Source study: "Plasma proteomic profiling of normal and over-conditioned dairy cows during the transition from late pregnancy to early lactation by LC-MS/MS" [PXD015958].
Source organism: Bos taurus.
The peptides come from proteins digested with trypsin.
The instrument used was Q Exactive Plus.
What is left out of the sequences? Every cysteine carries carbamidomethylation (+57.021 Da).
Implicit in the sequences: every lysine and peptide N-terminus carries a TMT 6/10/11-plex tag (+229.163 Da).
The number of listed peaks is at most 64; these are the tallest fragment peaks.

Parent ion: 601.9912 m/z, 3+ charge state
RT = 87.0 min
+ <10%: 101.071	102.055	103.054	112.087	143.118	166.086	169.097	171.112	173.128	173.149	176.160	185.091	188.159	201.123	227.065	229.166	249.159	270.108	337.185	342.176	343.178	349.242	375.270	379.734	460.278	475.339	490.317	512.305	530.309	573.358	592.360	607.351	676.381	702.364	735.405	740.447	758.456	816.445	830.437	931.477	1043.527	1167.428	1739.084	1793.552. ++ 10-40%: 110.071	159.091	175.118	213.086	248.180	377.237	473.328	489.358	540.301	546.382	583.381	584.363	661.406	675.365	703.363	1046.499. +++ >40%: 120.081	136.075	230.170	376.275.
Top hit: FYYIDDPDGLK [high]
Modifications: only the fixed ones
Elemental formula: C80[13C]8H128N14[15N]2O24
Monoisotopic mass: 1802.9496 Da
Matched intensity: 68%
Bonds covered: 10 of 10
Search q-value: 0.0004
Organism: Bos taurus
Neutral mass: 1802.952 Da
Order taken from the database: none
Peak labels: {"120.08": "immonium F", "136.08": "immonium Y", "143.12": "int GL-CO", "171.11": "int GL", "185.09": "int DP-CO", "213.09": "int DP", "230.17": "intact tag", "270.11": "int PDG", "349.24": "a1", "376.28": "y1", "377.24": "b1", "379.73": "y5++", "489.36": "y2", "512.31": "a2", "540.30": "b2", "546.38": "y3", "661.41": "y4", "675.37": "a3", "703.36": "b3", "740.45": "y5-H2O", "758.46": "y5", "816.45": "b4", "931.48": "b5", "1046.50": "b6"}